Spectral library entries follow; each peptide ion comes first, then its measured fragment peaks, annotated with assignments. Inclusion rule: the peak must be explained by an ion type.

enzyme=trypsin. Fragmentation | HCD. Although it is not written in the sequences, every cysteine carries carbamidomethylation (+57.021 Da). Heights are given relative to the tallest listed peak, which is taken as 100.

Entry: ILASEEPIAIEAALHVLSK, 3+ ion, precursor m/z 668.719
BEGIN PEAKS
199.181 | 100.0 [a2]
227.176 | 62.4 [b2]
1151.675 | 44.0 [y11]
967.568 | 39.6 [y9]
1361.823 | 35.7 [y13]
681.410 | 32.6 [y13++]
147.113 | 31.9 [y1]
347.229 | 27.1 [y3]
1080.642 | 24.3 [y10]
282.180 | 17.8 [int. PIA]
838.523 | 17.1 [y8]
356.146 | 16.8 [int. EEP]
583.363 | 15.9 [y5]
889.503 | 14.1 [y17++]
314.171 | 13.7 [int. AIE]
417.162 | 13.6 [int. ASEE]
234.146 | 12.3 [y2]
END PEAKS
ID confidence: 99%